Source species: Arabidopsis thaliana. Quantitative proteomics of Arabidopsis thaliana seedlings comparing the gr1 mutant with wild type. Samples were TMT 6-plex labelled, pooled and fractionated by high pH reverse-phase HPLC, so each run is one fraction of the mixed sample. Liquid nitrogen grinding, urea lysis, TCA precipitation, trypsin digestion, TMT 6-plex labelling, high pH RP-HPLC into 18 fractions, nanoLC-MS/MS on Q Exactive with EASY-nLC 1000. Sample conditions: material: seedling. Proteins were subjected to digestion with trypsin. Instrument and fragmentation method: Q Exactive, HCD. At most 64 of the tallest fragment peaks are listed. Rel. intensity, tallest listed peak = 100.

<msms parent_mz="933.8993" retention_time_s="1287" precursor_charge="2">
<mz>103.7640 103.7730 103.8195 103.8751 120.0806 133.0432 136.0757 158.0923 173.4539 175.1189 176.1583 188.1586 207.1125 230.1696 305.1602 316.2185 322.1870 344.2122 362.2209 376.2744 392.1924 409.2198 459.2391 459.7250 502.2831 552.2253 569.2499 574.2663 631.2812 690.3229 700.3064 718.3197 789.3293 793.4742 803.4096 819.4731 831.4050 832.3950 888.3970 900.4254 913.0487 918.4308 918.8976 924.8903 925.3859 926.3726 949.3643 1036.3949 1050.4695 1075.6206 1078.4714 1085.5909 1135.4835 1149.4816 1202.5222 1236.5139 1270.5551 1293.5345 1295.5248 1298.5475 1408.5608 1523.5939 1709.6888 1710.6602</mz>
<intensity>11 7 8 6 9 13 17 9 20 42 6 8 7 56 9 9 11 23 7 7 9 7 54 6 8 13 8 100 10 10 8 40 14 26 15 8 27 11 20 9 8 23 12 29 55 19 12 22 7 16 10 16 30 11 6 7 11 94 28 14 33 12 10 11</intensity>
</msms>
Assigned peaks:
574.2663: b3
1293.5345: y11
230.1696: tag ion
925.3859: prec-NH3^2
459.2391: b2
175.1189: y1
718.3197: b5
1408.5608: y12
1135.4835: b9
924.8903: prec-H2O^2
831.4050: b6
918.4308: b7
344.2122: b1
1036.3949: y8
136.0757: imm Y
803.4096: a6
789.3293: y6
1298.5475: b10
552.2253: y4-NH3
133.0432: imm C(cam)
949.3643: y7
1523.5939: y13
322.1870: y2
1149.4816: y9
1270.5551: a10
690.3229: a5
631.2812: b4
1078.4714: b8
120.0806: imm F
305.1602: y2-NH3
158.0923: y1-NH3
316.2185: a1
392.1924: y3-NH3
900.4254: b7-H2O
700.3064: b5-H2O
569.2499: y4
1050.4695: a8
409.2198: y3
1236.5139: y10
Peptide call: [TMT6plex]-NDDGSLSC[Carbamidomethyl]GYC[Carbamidomethyl]SFR
Est. probability: 0.99
Modifications: a TMT 6/10/11-plex tag on the N-terminus, carbamidomethylation on C8 and carbamidomethylation on C11; Theoretical neutral mass: 1865.7875 Da; Precursor mass error: -1.9 ppm; Matched intensity: 75%; Measured neutral mass: 1865.784 Da